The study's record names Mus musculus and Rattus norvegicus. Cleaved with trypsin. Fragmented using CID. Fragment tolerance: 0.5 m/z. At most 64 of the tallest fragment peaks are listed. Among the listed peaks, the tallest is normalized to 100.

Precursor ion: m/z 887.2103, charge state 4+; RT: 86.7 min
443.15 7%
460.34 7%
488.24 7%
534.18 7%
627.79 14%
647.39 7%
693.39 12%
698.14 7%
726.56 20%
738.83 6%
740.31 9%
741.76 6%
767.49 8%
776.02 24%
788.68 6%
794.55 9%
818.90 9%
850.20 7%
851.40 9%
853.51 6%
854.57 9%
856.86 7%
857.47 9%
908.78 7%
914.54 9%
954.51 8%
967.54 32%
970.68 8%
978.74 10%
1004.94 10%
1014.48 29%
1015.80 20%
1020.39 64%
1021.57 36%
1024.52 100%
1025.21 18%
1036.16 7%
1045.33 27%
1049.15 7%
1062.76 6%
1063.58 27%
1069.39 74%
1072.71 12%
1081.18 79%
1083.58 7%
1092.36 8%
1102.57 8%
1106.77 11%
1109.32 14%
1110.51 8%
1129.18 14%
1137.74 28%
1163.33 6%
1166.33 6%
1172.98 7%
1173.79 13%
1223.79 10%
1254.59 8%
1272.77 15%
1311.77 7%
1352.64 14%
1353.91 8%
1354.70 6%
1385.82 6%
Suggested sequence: AGLVFPTEVWTALLNYGYVGCIRDLFIDGQSK
Assignment confidence: near certain, 99%
Molecular formula: C165H249N39O46S
Mass error: +1.6 ppm
Bonds covered: 17 of 31
Neutral mass: 3544.812 Da
Order not fixed by the main ion series: A1-L3, P6-V9, Y16-G17, C21-L25, D28-K32
Peak identities:
534.18  y5
647.39  y6
794.55  y7
698.14  y12^2+
726.56  y13^2+
776.02  y14^2+
857.47  y15^2+
967.54  y17^2+
1024.52  y18^2+
1081.18  y19^2+
1137.74  y20^2+
1172.98  y21^2+
1223.79  y22^2+
1020.39  y27^3+
1069.39  y28^3+
1102.57  y29^3+
488.24  b5
914.54  b9
1272.77  b12
1385.82  b13
1254.59  b12-H2O
460.34  a5